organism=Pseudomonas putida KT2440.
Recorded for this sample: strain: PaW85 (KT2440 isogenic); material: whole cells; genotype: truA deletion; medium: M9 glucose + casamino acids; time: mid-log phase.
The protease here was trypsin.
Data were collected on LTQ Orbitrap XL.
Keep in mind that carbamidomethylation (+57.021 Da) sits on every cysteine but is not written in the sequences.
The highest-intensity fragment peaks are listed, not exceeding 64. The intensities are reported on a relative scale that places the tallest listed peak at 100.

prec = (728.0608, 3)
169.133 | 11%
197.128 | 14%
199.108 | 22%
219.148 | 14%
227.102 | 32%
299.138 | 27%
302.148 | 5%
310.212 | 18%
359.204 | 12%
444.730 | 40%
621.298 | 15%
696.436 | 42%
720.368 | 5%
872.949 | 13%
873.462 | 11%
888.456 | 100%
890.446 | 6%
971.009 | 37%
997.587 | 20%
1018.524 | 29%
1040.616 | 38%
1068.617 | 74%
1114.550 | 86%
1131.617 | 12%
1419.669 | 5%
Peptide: LRELLAPFGAPEPAVFDSPR (prob. 0.90)
Modified residues: none | Elemental formula: C101H156N26O28 | Precursor mass error: +1.1 ppm | Matched intensity: 71% | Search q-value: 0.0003 | Protein: tRNA/tmRNA (uracil-C(5))-methyltransferase (trmA, Q88E14) | Taxon: Pseudomonas putida | Stretches of unproven order: L1-A6, P7-G9, P11-E12, P13-A14, F16-D17, S18-R20
Peak identities: 359.204 -> y3, 621.298 -> y5, 720.368 -> y6, 888.456 -> y8, 444.730 -> y8(2+), 1114.550 -> y10, 696.436 -> b6, 997.587 -> b9, 1068.617 -> b10, 302.148 -> y5-H2O(2+), 1040.616 -> a10, 199.108 -> internal PE-CO, 227.102 -> internal PE